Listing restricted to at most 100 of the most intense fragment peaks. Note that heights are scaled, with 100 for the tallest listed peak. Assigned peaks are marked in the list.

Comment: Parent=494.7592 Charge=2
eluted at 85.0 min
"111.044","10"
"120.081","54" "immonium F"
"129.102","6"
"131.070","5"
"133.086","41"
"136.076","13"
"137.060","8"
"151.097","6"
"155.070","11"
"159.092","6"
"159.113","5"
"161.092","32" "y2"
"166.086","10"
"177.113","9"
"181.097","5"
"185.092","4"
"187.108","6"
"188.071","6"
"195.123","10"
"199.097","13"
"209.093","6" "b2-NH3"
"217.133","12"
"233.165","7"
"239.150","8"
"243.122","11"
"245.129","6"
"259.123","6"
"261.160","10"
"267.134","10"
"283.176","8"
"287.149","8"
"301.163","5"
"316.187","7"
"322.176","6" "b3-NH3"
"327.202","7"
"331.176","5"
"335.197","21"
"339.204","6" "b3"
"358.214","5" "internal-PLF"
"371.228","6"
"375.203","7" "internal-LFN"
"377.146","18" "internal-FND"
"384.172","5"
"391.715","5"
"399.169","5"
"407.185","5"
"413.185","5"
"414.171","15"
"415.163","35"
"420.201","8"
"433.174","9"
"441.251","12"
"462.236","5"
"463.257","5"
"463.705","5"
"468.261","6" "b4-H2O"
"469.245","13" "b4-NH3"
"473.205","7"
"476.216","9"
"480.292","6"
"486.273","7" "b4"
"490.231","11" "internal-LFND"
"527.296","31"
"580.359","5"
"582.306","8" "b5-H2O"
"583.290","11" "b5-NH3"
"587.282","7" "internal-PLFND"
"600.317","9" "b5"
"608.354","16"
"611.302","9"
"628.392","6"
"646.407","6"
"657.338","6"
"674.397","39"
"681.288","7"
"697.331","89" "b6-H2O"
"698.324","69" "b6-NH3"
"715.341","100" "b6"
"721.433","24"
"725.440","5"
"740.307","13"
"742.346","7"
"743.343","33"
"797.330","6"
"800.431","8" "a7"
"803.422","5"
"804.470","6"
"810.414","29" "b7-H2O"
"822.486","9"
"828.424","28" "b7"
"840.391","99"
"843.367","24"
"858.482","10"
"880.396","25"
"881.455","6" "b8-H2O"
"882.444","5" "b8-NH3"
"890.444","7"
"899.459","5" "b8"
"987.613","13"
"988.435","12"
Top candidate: QPLFNDIAA 99%
Error: +1.3 ppm
Explained intensity: 38%
Bonds covered: 6 of 8
Neutral mass: 987.504 Da

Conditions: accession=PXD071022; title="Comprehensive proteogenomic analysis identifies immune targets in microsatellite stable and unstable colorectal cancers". Biological source: Homo sapiens. The sample: material: primary tumor tissue (colon); clinical group: colorectal adenocarcinoma; extract: HLA class I peptides (W6/32 immunoprecipitation). Note that the peptides were measured with no protease digestion. Mass spectrometer: Orbitrap Ascend.